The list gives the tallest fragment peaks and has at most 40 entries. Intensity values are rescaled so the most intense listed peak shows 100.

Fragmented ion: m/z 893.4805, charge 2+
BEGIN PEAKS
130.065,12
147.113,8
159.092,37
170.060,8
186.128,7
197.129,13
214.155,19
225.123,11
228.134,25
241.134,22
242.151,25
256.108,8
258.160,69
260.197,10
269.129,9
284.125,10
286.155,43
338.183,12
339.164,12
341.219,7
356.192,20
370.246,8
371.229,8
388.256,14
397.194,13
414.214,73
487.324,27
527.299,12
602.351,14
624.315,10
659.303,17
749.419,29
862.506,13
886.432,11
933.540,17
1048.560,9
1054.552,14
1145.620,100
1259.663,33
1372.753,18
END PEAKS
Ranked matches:
1. WVQLNPDAIFDVQIK (confident)
Mods: none | Elemental formula: C84H128N20O23 | Calculated mass: 1784.9461 Da | Mass error: +0.2 ppm | Matched intensity: 82% | Protein match: Alpha-1,4 glucan phosphorylase (glgP, Q1D055) | Species: Myxococcus xanthus | Neutral mass: 1784.946 Da | Residues whose order the peaks leave open: W1-V2
Explained peaks:
y1: 147.113
y2: 260.197
y3: 388.256
y4: 487.324
y5: 602.351
y6: 749.419
y7: 862.506
y8: 933.540
y9: 1048.560
y10: 1145.620
y11: 1259.663
y12: 1372.753
b2: 286.155
b3: 414.214
b4: 527.299
y3-H2O: 370.246
y3-NH3: 371.229
b5-NH3: 624.315
a2: 258.160
internal QL-CO: 214.155
internal VQ: 228.134
internal QL: 242.151
internal PDA: 284.125
internal VQL: 341.219
internal QLN: 356.192
internal PDAIFD: 659.303
imm(W): 159.092

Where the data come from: This one is from Myxococcus xanthus DK 1622. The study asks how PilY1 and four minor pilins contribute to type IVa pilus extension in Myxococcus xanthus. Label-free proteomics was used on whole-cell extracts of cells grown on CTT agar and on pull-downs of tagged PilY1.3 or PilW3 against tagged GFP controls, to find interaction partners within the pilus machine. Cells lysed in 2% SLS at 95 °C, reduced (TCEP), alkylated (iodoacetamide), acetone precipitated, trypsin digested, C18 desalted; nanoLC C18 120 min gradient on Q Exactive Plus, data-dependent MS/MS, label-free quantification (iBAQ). Conditions of this sample: strain: DK1622 derivative. Proteins were proteolysed with trypsin.